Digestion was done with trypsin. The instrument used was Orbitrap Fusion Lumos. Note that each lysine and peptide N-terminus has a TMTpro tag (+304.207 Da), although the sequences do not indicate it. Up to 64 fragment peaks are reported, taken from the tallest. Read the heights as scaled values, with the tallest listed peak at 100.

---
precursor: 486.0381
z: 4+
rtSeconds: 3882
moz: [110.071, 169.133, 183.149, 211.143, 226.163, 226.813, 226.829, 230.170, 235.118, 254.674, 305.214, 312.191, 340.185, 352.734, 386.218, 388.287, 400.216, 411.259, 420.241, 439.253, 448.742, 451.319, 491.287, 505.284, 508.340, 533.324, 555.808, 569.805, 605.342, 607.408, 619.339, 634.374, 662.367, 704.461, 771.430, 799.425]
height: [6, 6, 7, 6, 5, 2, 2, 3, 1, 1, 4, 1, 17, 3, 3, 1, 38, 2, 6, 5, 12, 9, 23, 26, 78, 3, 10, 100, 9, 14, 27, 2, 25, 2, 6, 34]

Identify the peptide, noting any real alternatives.
1. DLEHPIEVPVGK - 0.99

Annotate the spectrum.
451.319 is y1, 226.163 is y1++, 508.340 is y2, 254.674 is y2++, 607.408 is y3, 704.461 is y4, 352.734 is y4++, 420.241 is b1, 533.324 is b2, 662.367 is b3, 799.425 is b4, 400.216 is b4++, 448.742 is b5++, 505.284 is b6++, 569.805 is b7++, 619.339 is b8++, 634.374 is a3, 771.430 is a4, 183.149 is int(PI-CO), 211.143 is int(PI), 235.118 is int(HP), 340.185 is int(PIE), 439.253 is int(PIEV), 110.071 is immonium H, 305.214 is whole tag

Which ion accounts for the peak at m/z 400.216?
At m/z 400.216 the ion is b4++, which denotes the first 4 residues (DLEH), charge 2+.

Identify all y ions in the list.
y1, y2, y3 and y4.

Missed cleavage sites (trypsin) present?
Missed cleavages: none.